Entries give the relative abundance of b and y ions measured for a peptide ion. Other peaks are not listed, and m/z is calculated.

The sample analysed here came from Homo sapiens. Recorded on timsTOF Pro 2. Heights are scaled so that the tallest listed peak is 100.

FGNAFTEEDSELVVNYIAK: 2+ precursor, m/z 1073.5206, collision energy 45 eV
319.14 58 b3
331.23 34 y3
390.18 100 b4
494.30 32 y4
537.25 68 b5
608.34 68 y5
638.29 41 b6
707.41 14 y6
767.34 67 b7
896.38 70 b8
919.56 47 y8
1011.41 91 b9
1135.64 47 y10
1250.66 30 y11
1340.56 29 b12
1379.71 13 y12
1609.80 30 y14

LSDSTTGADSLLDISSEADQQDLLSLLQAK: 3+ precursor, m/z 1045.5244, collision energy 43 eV
330.21 47 y6++
459.29 26 y4
564.83 47 y10++
572.38 32 y5
659.41 100 y6
686.38 68 y12++
733.34 54 b8
772.49 35 y7
829.93 73 y15++
885.58 32 y8
935.40 25 b10
1048.48 14 b11
1161.56 57 b12
1237.14 86 y23++
1371.75 26 y12
1389.67 17 b14

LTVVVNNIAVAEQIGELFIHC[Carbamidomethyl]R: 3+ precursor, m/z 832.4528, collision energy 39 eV
314.21 38 b3
413.28 41 b4
472.21 84 y3
732.36 42 y5
786.40 70 y13++
821.92 36 y14++
878.46 100 y15++
935.49 81 y16++
992.51 39 y17++
1031.51 59 y8
1042.04 62 y18++
1144.59 14 y9
1272.65 36 y10
1472.73 43 y12
1571.80 16 y13
1642.84 55 y14

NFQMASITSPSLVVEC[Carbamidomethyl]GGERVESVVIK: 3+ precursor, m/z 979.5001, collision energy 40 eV
390.18 71 b3
465.29 8 y8++
521.22 41 b4
545.37 35 y5
592.25 26 b5
679.29 23 b6
792.37 17 b7
893.42 25 b8
979.02 33 y18++
980.45 22 b9
1022.54 43 y19++
1073.06 100 y20++
1129.61 74 y21++
1173.12 41 y22++
1208.64 39 y23++
1274.16 41 y24++
1338.19 31 y25++

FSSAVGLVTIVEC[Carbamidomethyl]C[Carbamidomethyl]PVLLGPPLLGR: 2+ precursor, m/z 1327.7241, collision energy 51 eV
345.22 11 y3
492.25 11 b5
549.27 70 b6
555.36 13 y5
652.41 96 y6
662.35 36 b7
709.44 100 y7
761.42 22 b8
822.52 46 y8
862.47 89 b9
935.60 21 y9
1074.62 12 b11
1131.72 26 y11
1203.66 58 b12
1291.76 10 y12
1451.79 12 y13
1580.83 48 y14
1679.90 10 y15